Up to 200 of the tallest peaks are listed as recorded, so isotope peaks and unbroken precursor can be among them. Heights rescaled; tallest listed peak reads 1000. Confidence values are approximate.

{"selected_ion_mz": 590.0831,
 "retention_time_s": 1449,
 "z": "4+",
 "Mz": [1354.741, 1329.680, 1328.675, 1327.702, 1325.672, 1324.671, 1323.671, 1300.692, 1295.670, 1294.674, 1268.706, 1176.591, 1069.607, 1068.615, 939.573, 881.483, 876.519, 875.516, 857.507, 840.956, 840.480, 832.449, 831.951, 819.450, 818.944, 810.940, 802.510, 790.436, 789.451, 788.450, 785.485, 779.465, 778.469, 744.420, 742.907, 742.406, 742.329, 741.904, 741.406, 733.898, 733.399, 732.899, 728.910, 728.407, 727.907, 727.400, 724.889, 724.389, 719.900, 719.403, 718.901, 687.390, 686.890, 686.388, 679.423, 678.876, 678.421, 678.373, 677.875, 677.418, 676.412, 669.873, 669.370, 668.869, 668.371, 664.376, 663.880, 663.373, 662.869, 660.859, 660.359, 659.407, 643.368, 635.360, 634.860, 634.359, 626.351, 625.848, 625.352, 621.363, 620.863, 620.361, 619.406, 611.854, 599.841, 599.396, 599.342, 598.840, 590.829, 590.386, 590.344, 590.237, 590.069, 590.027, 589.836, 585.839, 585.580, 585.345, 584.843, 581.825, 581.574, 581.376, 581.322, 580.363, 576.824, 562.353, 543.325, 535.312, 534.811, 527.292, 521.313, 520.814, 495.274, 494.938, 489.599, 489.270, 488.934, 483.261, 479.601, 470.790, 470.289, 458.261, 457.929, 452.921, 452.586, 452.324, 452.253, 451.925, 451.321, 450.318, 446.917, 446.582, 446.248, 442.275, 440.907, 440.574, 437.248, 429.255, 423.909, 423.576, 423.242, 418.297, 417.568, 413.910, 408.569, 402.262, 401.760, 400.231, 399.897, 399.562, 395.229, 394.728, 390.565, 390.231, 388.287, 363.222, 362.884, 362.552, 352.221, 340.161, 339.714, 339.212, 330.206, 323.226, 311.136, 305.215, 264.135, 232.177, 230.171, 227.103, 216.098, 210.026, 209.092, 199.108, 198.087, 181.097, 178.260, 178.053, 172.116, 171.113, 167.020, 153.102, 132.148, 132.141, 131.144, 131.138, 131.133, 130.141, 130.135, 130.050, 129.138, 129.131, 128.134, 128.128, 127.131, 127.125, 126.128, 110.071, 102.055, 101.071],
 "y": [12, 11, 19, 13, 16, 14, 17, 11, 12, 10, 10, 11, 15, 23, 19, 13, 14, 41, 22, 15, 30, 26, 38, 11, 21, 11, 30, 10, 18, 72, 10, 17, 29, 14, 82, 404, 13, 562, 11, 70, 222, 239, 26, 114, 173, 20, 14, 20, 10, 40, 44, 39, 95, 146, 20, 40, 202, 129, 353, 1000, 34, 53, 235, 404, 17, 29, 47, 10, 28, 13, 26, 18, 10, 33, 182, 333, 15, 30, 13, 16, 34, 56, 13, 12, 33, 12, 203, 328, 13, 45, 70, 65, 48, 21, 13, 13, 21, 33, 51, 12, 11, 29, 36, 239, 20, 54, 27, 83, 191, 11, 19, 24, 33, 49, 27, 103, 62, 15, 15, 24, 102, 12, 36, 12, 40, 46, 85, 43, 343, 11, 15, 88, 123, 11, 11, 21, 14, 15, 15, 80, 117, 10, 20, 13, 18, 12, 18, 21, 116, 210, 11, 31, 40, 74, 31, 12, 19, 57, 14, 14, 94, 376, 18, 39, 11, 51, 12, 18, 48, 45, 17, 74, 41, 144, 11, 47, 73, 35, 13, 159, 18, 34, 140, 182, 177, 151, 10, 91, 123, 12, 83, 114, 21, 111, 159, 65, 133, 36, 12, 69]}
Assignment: [+304.2071]-LRVEHEQASQPTPEK[+304.2071] (very strong)
Modifications: a TMTpro tag on the N-terminus and a TMTpro tag on K15 | Formula: C90[13C]14H171N25[15N]4O32 | Theoretical neutral mass: 2356.2996 Da | Precursor mass error: +1.6 ppm | Bonds covered: 12 of 14 | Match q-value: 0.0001 | From protein: Dystrobrevin alpha (Dtna, Q9D2N4) | Precursor neutral mass: 2356.303 Da
Annotated peaks: y1 +K[+304.2071] (451.32) | y2 +E (580.36) | y3 +P (677.42) | y3++ (339.21) | y4 +T (778.47) | y5 +P (875.52) | y8++ +ASQ (581.32) | b1 +[+304.2071]-L (418.30) | b4 +RVE (802.51) | b4++ (401.76) | b5 +H (939.57) | b5++ (470.29) | b6 +E (1068.62) | b6++ (534.81) | b7++ +Q (598.84) | b7+++ (399.56) | b8++ +A (634.36) | b8+++ (423.24) | b9 +S (1354.74) | b9++ (677.88) | b9+++ (452.25) | b10++ +Q (741.90) | b10+++ (494.94) | b11++ +P (790.44) | b11+++ (527.29) | b12++ +T (840.96) | y2-H2O (562.35) | y3-H2O (659.41) | y3-H2O++ (330.21) | y5-H2O (857.51) | y5-H2O++ (429.26) | b4-NH3 (785.49) | b8-H2O++ (625.35) | b8-NH3++ (625.85) | b9-H2O++ (668.87) | b10-H2O++ (732.90) | b12-H2O++ (831.95) | precursor-H2O++++ (585.58) | internal PT-CO (171.11) | internal PT-H2O (181.10) | internal SQ-H2O (198.09) | internal PT (199.11) | internal PE-H2O (209.09) | internal SQ (216.10) | internal PE (227.10) | immonium Q (101.07) | immonium E (102.06) | immonium H (110.07) | cleaved tag (305.22) | reporter (126.13) | reporter (127.13) | reporter (127.13) | reporter (128.13) | reporter (128.13) | reporter (129.13) | reporter (129.14) | reporter (130.14) | reporter (130.14) | reporter (131.13) | reporter (131.14) | reporter (131.14) | reporter (132.14) | reporter (132.15) | internal PT-CO isotope (172.12) | y3++ isotope (339.71) | b7+++ isotope (399.90) | b7+++ 2nd isotope (400.23) | b4++ isotope (402.26) | b8+++ isotope (423.58) | b8+++ 2nd isotope (423.91) | y1 isotope (452.32) | b9+++ isotope (452.59) | b9+++ 2nd isotope (452.92) | b5++ isotope (470.79) | b10+++ isotope (495.27) | b6++ isotope (535.31) | y8++ isotope (581.83) | b7++ isotope (599.34) | b7++ 2nd isotope (599.84) | b8-NH3++ isotope (626.35) | b8++ isotope (634.86) | b8++ 2nd isotope (635.36) | b9-H2O++ isotope (669.37) | b9-H2O++ 2nd isotope (669.87) | b9++ isotope (678.37) | y3 isotope (678.42) | b9++ 2nd isotope (678.88) | y3 2nd isotope (679.42) | b10-H2O++ isotope (733.40) | b10-H2O++ 2nd isotope (733.90) | b10++ isotope (742.41) | b10++ 2nd isotope (742.91) | y4 isotope (779.47) | b12-H2O++ isotope (832.45) | y5 isotope (876.52)

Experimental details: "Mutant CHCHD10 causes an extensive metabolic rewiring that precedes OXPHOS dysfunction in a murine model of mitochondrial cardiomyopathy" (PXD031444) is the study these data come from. Source species: Mus musculus. Protease for the digest: trypsin. Setup: Orbitrap Fusion Lumos, HCD.